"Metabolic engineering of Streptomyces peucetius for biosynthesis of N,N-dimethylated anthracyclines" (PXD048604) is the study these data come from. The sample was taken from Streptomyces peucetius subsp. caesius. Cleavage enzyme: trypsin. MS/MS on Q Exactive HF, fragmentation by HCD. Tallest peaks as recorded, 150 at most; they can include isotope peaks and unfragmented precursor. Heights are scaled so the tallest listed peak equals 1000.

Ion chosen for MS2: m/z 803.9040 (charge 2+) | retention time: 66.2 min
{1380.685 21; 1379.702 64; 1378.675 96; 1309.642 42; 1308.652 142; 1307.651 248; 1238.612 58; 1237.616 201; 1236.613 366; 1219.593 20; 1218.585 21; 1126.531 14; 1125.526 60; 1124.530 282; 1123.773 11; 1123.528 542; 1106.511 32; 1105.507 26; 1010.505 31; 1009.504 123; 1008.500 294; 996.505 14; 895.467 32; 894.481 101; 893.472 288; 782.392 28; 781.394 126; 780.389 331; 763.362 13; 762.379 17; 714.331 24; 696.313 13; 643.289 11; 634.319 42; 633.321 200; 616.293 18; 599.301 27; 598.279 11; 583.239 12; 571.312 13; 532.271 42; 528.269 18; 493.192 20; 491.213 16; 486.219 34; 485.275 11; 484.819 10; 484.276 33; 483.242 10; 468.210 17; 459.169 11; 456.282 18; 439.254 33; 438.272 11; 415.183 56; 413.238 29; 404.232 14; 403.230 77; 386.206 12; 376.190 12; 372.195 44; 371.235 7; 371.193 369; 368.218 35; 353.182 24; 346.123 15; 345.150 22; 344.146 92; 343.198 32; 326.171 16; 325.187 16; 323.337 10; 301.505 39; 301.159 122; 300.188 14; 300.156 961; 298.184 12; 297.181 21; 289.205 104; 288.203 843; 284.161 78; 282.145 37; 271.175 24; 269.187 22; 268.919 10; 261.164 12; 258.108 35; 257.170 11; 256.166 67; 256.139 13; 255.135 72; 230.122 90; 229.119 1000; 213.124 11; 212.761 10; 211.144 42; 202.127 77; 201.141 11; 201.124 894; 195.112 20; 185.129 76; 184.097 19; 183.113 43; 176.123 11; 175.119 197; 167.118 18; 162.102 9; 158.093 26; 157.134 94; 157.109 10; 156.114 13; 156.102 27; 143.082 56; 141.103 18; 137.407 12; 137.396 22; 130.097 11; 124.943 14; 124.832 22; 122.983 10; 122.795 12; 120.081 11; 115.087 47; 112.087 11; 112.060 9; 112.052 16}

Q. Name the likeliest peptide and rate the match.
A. DLAALDDLFTEDIR [firm, 99%]

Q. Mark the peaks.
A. 112.087 is imm. R-17; 115.087 is internal-AA-28; 120.081 is imm. F; 143.082 is internal-AA; 157.109 is y1-18; 157.134 is internal-LA-28; 158.093 is y1-17; 175.119 is y1; 176.123 is y1+i; 185.129 is internal-LA; 201.124 is a2; 202.127 is a2+i; 229.119 is b2; 230.122 is b2+i; 256.166 is internal-LAA; 257.170 is internal-LAA+i; 271.175 is y2-17; 282.145 is b3-18; 288.203 is y2; 289.205 is y2+i; 300.156 is b3; 301.159 is b3+i; 343.198 is a4; 344.146 is internal-LDD; 345.150 is internal-LDD+i; 346.123 is internal-TED; 353.182 is b4-18; 371.193 is b4; 372.195 is b4+i; 376.190 is internal-DLF; 386.206 is y3-17; 403.230 is y3; 404.232 is y3+i; 415.183 is internal-ALDD; 456.282 is a5; 484.276 is b5; 485.275 is b5+i; 491.213 is internal-DDLF; 493.192 is internal-FTED; 532.271 is y4; 571.312 is a6; 599.301 is b6; 616.293 is y5-17; 633.321 is y5; 634.319 is y5+i; 714.331 is b7; 762.379 is y6-18; 763.362 is y6-17; 780.389 is y6; 781.394 is y6+i; 782.392 is y6+2i; 893.472 is y7; 894.481 is y7+i; 1008.500 is y8; 1009.504 is y8+i; 1010.505 is y8+2i; 1105.507 is y9-18; 1106.511 is y9-18+i; 1123.528 is y9; 1124.530 is y9+i; 1125.526 is y9+2i; 1126.531 is y9+3i; 1236.613 is y10; 1237.616 is y10+i; 1238.612 is y10+2i; 1307.651 is y11; 1308.652 is y11+i; 1378.675 is y12

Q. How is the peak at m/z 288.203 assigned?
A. m/z 288.203 represents y2, namely the last 2 residues (IR), charge 1+.

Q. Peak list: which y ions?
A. y1, y2, y3, y4, y5, y6, y7, y8, y9, y10, y11 and y12.

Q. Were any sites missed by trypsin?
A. No site was missed.

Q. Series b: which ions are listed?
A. b2, b3, b4, b5, b6 and b7.